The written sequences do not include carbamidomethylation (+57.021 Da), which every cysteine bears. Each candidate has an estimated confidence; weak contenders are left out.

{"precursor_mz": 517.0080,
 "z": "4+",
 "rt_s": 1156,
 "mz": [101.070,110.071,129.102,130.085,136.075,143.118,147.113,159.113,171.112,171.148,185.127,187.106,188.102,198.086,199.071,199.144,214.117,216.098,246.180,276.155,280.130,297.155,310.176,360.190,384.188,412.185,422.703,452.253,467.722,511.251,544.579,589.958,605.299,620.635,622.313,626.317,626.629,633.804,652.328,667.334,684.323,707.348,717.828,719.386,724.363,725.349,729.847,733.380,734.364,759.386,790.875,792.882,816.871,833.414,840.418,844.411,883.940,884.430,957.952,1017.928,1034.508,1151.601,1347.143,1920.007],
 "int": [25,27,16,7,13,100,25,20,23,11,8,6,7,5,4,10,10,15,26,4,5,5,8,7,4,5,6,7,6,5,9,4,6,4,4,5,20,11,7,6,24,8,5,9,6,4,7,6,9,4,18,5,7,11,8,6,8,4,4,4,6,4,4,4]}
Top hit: AVQSVNVTHDAVHAQM(ox)DVK
Confidence in the match: confident
PTMs: oxidation on M16 | Elemental formula: C86H141N27O30S | Precursor error: -1.4 ppm | Backbone bonds with an ion: 10 of 18 | Protein match: Small G protein signaling modulator 3 (SGSM3, Q96HU1) | Residues: 635-653 | Species: Homo sapiens | Neutral mass: 2064.003 Da
Annotated peaks: 147.113 [y1], 246.180 [y2], 707.348 [y6], 844.411 [y7], 422.703 [y7^2+], 633.804 [y11^2+], 684.323 [y12^2+], 790.875 [y14^2+], 840.418 [y15^2+], 883.940 [y16^2+], 171.112 [b2], 129.102 [y1-H2O], 130.085 [y1-NH3], 652.328 [y12-CH4SO^2+], 725.349 [y13-NH3^2+], 1034.508 [b10-NH3], 143.118 [a2], 159.113 [int SV-CO], 187.106 [int SV], 188.102 [int QS-CO], 198.086 [int QS-H2O], 214.117 [int VN], 216.098 [int QS], 101.070 [imm Q], 110.071 [imm H]

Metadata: Taxon: Homo sapiens. Proteolytic enzyme: trypsin. Method used for fragmentation: HCD.